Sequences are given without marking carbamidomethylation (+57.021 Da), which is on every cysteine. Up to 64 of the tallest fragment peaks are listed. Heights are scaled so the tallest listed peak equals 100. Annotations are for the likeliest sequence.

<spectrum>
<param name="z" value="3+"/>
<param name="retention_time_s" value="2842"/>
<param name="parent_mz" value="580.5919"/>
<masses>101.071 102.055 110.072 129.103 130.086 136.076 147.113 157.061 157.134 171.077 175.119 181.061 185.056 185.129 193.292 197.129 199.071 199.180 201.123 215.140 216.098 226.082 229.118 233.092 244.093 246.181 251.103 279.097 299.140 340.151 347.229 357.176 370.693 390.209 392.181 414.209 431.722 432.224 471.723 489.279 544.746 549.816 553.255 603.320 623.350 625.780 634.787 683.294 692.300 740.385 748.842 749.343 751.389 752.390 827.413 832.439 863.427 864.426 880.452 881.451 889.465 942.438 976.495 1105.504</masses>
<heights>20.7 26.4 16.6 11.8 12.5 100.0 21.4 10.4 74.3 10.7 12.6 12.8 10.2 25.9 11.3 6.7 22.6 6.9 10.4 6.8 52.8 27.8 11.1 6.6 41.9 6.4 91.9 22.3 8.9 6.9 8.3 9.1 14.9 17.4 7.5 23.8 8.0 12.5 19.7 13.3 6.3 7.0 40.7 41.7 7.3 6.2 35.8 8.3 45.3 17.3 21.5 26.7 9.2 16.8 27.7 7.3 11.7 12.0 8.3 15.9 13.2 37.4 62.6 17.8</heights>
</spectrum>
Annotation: 175.119 is y1 | 390.209 is y3 | 489.279 is y4 | 603.320 is y5 | 740.385 is y6 | 370.693 is y6^2 | 827.413 is y7 | 414.209 is y7^2 | 942.438 is y8 | 471.723 is y8^2 | 1105.504 is y9 | 553.255 is y9^2 | 634.787 is y10^2 | 692.300 is y11^2 | 748.842 is y12^2 | 244.093 is b2 | 357.176 is b3 | 544.746 is y9-NH3^2 | 625.780 is y10-H2O^2 | 683.294 is y11-H2O^2 | 226.082 is b2-H2O | 340.151 is b3-NH3 | 216.098 is a2 | 201.123 is internal LD-CO | 229.118 is internal LD | 251.103 is internal DY-CO | 279.097 is internal DY | 392.181 is internal LDY | 102.055 is imm E | 110.072 is imm H | 136.076 is imm Y | 749.343 is y12^2 M+1
Call: NELDYYDSHNVNTR
Probability correct: 0.99
Mods: none; Elemental formula: C73H106N22O28; Calculated monoisotopic mass: 1738.7547 Da; Precursor error: -0.5 ppm; Explained intensity: 64%; Bond coverage: 11 of 13; Source protein: Alpha-actinin-4 (ACTN4, O43707); Residues: 481-494; Precursor neutral mass: 1738.754 Da; Order not shown by the fragments: N1-E2, N12-T13

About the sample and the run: Species of origin: Homo sapiens. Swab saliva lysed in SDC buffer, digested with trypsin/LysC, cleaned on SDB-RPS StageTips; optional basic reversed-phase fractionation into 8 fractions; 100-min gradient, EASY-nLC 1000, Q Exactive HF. Sample details: material: saliva; clinical group: healthy; fraction: 6. Which fragmentation method? HCD.